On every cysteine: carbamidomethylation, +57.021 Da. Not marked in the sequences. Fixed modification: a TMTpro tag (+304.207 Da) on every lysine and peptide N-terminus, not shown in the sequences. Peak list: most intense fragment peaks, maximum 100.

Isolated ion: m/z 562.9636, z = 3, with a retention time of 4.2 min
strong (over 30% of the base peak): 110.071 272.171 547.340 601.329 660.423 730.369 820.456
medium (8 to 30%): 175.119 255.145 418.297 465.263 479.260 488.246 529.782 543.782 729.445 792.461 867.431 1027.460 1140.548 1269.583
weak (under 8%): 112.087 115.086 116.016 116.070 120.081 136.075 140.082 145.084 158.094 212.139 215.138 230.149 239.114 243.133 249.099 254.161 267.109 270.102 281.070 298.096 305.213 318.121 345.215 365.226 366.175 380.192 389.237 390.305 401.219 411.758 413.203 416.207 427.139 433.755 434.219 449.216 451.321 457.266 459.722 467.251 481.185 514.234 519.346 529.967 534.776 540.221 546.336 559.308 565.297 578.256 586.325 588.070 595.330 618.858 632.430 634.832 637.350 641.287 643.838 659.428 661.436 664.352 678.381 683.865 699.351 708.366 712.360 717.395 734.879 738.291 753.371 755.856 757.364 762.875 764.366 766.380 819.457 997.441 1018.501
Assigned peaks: 110.071 = imm(H), 112.087 = imm(R-NH3), 158.094 = y1-NH3, 175.119 = y1, 215.138 = internal-EI-CO, 239.114 = internal-HE-CO, 243.133 = internal-EI, 249.099 = internal-HE-H2O, 254.161 = y2-H2O, 255.145 = y2-NH3, 267.109 = internal-HE, 270.102 = internal-CH-CO, 272.171 = y2, 298.096 = internal-CH, 305.213 = tag ion, 380.192 = internal-HEI, 390.305 = a1, 418.297 = b1, 427.139 = internal-CHE, 434.219 = y7++, 479.260 = b5++, 488.246 = y4, 514.234 = y8++, 519.346 = a2, 534.776 = b6-H2O++, 540.221 = internal-EICH, 543.782 = b6++, 547.340 = b2, 601.329 = y5, 632.430 = a3, 634.832 = b8-H2O++, 643.838 = b8++, 660.423 = b3, 699.351 = b9-H2O++, 708.366 = b9++, 712.360 = y6-H2O, 730.369 = y6, 792.461 = a4, 820.456 = b4, 867.431 = y7, 1027.460 = y8, 1140.548 = y9, 1269.583 = y10
Sequence: LEICHEISEPR 0.99
Mods: only the fixed ones
Elemental formula: C66[13C]7H120N18[15N]2O23S
Precursor mass error: -2.5 ppm
Matched intensity: 79%
Bond coverage: 10 of 10
Protein: Stonin-2 (STON2, Q8WXE9)
Organism: Homo sapiens
Neutral mass: 1685.869 Da

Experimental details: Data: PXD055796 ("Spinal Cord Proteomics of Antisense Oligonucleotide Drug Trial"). Source organism: Homo sapiens. Sample conditions: run type: fraction series; material: spinal cord tissue; extract: high-pH reversed-phase peptide fraction; fraction: 57. The proteins had been digested by trypsin. Fragmentation: HCD; instrument: Orbitrap Astral.